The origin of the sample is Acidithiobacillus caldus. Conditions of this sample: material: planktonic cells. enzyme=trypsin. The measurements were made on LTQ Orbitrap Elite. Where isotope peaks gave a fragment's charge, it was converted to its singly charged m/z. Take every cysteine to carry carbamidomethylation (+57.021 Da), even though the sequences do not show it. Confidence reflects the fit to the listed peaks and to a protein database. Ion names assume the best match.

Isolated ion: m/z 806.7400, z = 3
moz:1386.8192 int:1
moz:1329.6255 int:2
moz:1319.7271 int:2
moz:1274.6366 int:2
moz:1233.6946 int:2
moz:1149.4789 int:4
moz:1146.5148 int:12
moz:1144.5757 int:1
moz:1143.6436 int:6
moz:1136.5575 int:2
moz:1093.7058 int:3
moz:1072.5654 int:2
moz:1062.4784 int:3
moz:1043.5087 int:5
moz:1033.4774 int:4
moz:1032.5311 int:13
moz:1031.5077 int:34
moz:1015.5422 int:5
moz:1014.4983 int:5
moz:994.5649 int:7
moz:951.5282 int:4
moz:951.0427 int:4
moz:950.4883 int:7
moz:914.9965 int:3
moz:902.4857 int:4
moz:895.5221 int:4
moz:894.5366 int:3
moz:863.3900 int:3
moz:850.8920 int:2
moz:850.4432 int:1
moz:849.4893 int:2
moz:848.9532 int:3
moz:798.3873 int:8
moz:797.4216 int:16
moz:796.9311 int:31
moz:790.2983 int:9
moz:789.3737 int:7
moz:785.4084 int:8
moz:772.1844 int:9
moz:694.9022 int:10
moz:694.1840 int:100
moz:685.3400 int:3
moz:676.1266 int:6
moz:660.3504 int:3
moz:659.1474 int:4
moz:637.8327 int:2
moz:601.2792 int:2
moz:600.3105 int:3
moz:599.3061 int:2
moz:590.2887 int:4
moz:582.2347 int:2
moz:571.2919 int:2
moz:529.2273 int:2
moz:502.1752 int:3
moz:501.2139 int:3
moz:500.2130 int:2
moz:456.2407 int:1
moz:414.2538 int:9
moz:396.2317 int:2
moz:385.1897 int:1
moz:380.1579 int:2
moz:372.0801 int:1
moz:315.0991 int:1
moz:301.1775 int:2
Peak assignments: b6-NH3 501.2139; b7-H2O 571.2919; y5 590.2887; y12++ 637.8327; b15-NH3++ 685.3400; b9 789.3737; b19++ 848.9532; y17++ 850.4432; y8 863.3900; b10 902.4857; y18++ 914.9965; y19++ 950.4883; b22++ 1014.4983; b11 1015.5422; y10 1031.5077; b12 1072.5654; b13 1143.6436; y11 1146.5148; y12 1274.6366
Best match: SSSAGKAEAILGAKDPAAAMAENEK via the M+1 peak (prob. 99%)
Mods: none; Formula: C100H169N29O38S; Calculated monoisotopic mass: 2416.1904 Da; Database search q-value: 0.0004